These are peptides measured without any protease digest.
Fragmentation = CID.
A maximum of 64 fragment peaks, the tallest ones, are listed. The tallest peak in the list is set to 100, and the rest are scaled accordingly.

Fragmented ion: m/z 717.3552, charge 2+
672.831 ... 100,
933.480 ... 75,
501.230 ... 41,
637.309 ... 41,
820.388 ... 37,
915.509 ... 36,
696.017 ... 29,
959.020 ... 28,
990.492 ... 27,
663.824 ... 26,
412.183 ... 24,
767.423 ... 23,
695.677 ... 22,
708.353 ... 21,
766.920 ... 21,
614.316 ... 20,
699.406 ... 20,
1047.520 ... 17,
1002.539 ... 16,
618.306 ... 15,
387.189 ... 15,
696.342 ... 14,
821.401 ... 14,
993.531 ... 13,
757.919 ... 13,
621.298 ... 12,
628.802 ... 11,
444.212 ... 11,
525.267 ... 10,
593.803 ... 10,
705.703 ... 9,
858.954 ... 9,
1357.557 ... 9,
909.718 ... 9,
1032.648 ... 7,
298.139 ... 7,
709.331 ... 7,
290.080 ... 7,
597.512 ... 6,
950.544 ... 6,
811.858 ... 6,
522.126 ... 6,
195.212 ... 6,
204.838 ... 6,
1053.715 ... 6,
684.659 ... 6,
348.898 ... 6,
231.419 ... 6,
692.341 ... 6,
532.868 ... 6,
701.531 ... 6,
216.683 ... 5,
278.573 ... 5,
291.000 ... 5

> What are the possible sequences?
TFESRAQLGGPEAA [0.99]

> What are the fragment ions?
internal-PEA = 298.139, y4 = 387.189, y5 = 444.212, y6 = 501.230, y7 = 614.316, b5 = 621.298, b12-NH3^2+ = 628.802, b12^2+ = 637.309, b13-H2O^2+ = 663.824, b13^2+ = 672.831, b6 = 692.341, prec-H2O^2+ = 708.353, b7 = 820.388, b8 = 933.480, b9 = 990.492, b10 = 1047.520